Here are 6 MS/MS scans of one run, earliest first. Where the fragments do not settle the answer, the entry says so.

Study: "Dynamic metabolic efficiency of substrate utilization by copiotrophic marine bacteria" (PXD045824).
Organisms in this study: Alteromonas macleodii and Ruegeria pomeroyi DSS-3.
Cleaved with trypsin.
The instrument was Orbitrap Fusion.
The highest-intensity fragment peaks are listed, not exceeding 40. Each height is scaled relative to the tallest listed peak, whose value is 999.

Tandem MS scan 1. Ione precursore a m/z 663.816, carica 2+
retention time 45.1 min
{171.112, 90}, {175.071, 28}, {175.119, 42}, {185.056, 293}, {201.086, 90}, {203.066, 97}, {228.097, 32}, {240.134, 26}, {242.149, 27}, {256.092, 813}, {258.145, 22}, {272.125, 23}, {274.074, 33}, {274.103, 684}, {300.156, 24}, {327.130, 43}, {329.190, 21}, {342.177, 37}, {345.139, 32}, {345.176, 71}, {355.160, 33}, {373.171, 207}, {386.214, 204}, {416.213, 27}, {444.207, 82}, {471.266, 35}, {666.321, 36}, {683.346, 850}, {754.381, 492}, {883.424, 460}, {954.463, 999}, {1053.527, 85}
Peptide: not identified

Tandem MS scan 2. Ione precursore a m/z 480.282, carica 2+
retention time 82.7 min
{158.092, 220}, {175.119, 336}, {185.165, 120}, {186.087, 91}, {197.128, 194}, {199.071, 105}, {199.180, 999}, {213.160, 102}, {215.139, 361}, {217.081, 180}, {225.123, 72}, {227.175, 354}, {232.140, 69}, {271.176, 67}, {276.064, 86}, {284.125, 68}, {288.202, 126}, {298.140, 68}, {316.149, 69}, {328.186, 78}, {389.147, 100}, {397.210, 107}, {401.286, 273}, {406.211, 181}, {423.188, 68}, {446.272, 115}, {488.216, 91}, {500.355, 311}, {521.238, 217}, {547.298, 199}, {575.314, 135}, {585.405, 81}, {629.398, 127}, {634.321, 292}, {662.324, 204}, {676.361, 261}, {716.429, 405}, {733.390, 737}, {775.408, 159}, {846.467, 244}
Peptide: LGLTELTGR - 80%; else LLGTELTGR - 5%
Two adjacent residues could be the other way round.
Matched peaks for the first candidate: 175.119 (y1), 232.140 (y2), 446.272 (y4), 575.314 (y5), 676.361 (y6), 846.467 (y8), 158.092 (y1-NH3)
Likely co-fragmented peptide: LIVLDC(cam)VK (2+), giving 227.175 (b2), 406.211 (y3), 521.238 (y4), 634.321 (y5), 733.390 (y6)

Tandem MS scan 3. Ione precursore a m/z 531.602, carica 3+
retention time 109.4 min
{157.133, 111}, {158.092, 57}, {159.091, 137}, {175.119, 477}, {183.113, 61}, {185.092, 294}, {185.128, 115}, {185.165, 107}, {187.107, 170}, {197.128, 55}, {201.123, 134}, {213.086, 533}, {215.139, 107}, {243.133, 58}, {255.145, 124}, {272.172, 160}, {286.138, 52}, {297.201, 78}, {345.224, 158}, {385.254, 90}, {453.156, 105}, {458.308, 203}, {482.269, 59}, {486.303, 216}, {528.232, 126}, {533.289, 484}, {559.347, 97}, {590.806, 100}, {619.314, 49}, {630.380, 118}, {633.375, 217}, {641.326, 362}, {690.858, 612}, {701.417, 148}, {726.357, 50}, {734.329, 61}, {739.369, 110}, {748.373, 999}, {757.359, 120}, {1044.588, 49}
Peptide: unassigned

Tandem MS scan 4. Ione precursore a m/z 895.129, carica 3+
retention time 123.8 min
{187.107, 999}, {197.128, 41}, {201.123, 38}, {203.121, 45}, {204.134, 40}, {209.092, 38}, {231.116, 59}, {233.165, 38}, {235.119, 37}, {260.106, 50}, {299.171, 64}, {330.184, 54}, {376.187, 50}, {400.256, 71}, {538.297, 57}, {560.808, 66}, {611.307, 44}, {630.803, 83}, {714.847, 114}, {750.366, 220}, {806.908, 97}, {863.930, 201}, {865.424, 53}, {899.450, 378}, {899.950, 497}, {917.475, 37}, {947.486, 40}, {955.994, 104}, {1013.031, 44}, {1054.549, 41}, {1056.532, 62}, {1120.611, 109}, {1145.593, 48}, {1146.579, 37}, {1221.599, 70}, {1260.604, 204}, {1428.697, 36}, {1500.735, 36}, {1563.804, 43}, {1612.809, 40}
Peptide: no confident match

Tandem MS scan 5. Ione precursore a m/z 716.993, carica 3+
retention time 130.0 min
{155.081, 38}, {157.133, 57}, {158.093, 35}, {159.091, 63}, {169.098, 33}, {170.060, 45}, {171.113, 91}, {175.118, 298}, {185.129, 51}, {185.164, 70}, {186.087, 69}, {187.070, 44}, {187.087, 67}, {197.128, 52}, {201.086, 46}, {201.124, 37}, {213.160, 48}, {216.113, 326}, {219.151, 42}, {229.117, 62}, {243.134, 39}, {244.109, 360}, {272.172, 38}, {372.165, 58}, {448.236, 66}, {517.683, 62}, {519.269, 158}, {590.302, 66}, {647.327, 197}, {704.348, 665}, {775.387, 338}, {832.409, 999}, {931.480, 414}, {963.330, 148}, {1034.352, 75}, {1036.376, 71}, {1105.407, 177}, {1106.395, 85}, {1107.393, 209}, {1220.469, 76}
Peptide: not identified

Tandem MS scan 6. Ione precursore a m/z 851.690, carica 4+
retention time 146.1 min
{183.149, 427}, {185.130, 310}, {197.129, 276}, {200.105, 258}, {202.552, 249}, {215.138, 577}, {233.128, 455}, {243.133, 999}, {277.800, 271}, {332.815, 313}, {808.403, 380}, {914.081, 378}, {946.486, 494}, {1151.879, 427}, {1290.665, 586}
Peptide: none found